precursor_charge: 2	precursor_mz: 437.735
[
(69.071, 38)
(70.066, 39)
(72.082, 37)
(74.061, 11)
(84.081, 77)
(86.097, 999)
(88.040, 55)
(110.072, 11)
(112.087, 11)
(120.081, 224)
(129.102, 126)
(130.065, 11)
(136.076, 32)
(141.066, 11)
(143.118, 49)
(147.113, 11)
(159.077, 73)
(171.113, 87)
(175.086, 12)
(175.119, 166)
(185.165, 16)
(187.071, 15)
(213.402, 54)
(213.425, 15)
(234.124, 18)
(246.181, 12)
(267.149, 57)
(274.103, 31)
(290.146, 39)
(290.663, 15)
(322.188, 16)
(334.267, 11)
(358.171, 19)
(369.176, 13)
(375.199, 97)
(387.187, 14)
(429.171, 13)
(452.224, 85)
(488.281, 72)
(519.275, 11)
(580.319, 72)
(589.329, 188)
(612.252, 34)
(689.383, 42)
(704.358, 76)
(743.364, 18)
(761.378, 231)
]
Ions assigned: 175.119: y_1; 375.199: y_3; 488.281: y_4; 589.329: y_5; 704.358: y_6; 761.378: y_7; 171.113: b_2; 387.187: b_4; 358.171: y_3-NH3; 743.364: y_7-H2O; 369.176: b_4-H2O; 143.118: a_2; 274.103: int(GDT); 74.061: immonium T; 86.097: immonium L/I; 88.040: immonium D; 112.087: immonium R-NH3
Rank 1: IGDTIAER (very strong, 99%)
Chemical formula: C36H63N11O14
Calculated mass: 873.4556 Da
Share of listed intensity explained: 64%
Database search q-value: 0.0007
Protein's organism: Dreissena polymorpha
Order taken from the database: A6-E7

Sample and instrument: Taxonomy: Dreissena polymorpha. The peptides result from digestion with trypsin. Analysis was carried out on Q Exactive.